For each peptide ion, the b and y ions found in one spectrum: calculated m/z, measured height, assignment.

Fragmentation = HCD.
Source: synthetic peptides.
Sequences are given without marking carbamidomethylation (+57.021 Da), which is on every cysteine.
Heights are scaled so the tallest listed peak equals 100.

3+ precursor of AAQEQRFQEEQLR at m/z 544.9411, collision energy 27
143.081 29 b2
175.119 10 y1
271.140 9 b3
288.203 9 y2
400.183 3 b4
401.706 3 y6²⁺
416.262 6 y3
480.238 3 b8²⁺
553.291 12 y8²⁺
617.320 42 y9²⁺
674.347 16 y5
681.842 87 y10²⁺
684.342 3 b6
745.871 100 y11²⁺
781.390 16 y12²⁺
802.405 6 y6
949.474 6 y7

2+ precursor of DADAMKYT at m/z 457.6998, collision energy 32
120.066 50 y1
187.071 100 b2
283.129 15 y2
302.098 48 b3
373.135 18 b4
411.224 41 y3
504.176 4 b5
542.264 19 y4
613.301 14 y5
728.328 24 y6
795.334 6 b7

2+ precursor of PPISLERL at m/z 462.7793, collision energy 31
195.113 4 b2
288.203 4 y2
308.197 3 b3
395.229 1 b4
397.232 2 b7²⁺
414.253 42 y7²⁺
417.246 4 y3
508.313 1 b5
530.330 7 y4
617.362 97 y5
730.446 43 y6
827.499 100 y7

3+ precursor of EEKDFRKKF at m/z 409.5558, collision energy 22
166.086 5 y1
289.692 1 y4²⁺
363.227 100 y5²⁺
420.740 2 y6²⁺
484.787 3 y7²⁺
502.214 21 b4
531.291 15 b8²⁺
549.309 1 y8²⁺

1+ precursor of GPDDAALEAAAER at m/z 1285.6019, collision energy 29
175.119 20 y1
304.162 2 y2
375.199 3 y3
385.135 3 b4
446.236 4 y4
456.173 1 b5
517.273 39 y5
527.210 4 b6
640.294 4 b7
646.315 4 y6
759.400 3 y7
769.336 5 b8
830.437 4 y8
840.373 6 b9
901.474 100 y9
911.411 7 b10
982.448 5 b11
1016.501 59 y10
1111.490 9 b12
1131.528 24 y11
1228.580 3 y12

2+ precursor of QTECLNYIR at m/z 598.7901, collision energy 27
175.119 36 y1
230.114 16 b2
288.203 30 y2
359.156 21 b3
419.716 19 y6²⁺
451.266 45 y3
484.237 4 y7²⁺
519.187 2 b4
534.761 3 y8²⁺
565.309 100 y4
678.393 60 y5
838.424 58 y6
967.467 53 y7
1068.514 13 y8

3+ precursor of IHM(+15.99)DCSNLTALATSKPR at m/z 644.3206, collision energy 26
175.119 17 y1
251.150 39 b2
272.172 11 y2
330.195 11 y6²⁺
386.737 11 y7²⁺
422.256 11 y8²⁺
437.663 17 b7²⁺
472.780 17 y9²⁺
487.299 17 y4
494.205 11 b8²⁺
544.729 22 b9²⁺
580.247 11 b10²⁺
588.346 39 y5
659.383 56 y6
767.388 28 y14²⁺
772.468 39 y7
840.906 100 y15²⁺
843.505 28 y8
874.318 33 b7
944.552 22 y9
987.402 11 b8
1159.487 11 b10

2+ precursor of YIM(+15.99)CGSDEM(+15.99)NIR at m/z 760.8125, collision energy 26
175.119 12 y1
277.155 20 b2
288.203 3 y2
402.246 6 y3
424.190 37 b3
549.281 5 y4
584.221 4 b4
622.739 100 y10²⁺
641.242 1 b5
678.324 10 y5
679.281 11 y11²⁺
793.351 11 y6
880.383 13 y7
937.404 37 y8
1097.435 54 y9
1244.470 27 y10
1346.506 3 b11

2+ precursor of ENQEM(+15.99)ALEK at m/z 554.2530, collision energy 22
147.113 80 y1
244.093 27 b2
276.155 91 y2
372.151 12 b3
389.239 41 y3
432.710 49 y7²⁺
460.277 66 y4
489.732 26 y8²⁺
607.312 75 y5
736.355 100 y6
832.351 4 b7
864.413 58 y7
961.393 12 b8

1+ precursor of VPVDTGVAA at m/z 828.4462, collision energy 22
197.128 3 b2
296.197 2 b3
411.224 11 b4
418.230 4 y5
512.271 16 b5
533.257 8 y6
569.293 30 b6
632.325 1 y7
668.361 100 b7
729.378 11 y8
739.398 63 b8

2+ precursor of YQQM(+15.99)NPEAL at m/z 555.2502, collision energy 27
132.102 34 y1
203.139 49 y2
292.129 10 b2
420.188 9 b3
429.234 17 y4
567.223 14 b4
681.266 100 b5
778.319 5 b6
907.361 21 b7
978.399 11 b8

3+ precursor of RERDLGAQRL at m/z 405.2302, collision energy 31
132.102 4 y1
221.630 13 b3²⁺
272.664 3 y5²⁺
279.143 82 b4²⁺
286.151 15 b2
288.203 3 y2
335.685 3 b5²⁺
364.196 9 b6²⁺
399.714 27 b7²⁺
416.262 16 y3
463.744 50 b8²⁺
464.770 7 y8²⁺
487.299 20 y4
529.291 16 y9²⁺
544.320 100 y5
657.404 31 y6
772.431 6 y7

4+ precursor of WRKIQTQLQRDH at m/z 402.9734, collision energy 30
156.077 78 y1
236.145 6 b3²⁺
271.104 17 y2
278.135 11 y4²⁺
292.687 33 b4²⁺
334.677 22 y5²⁺
343.188 28 b2
356.716 6 b5²⁺
407.240 17 b6²⁺
427.205 44 y3
446.930 11 b10³⁺
449.230 78 y7²⁺
471.283 100 b3
474.936 22 y11³⁺
485.272 44 b11³⁺
513.260 22 y8²⁺
527.811 11 b8²⁺
555.263 83 y4
584.367 11 b4
668.347 72 y5
712.425 11 b5
796.406 17 y6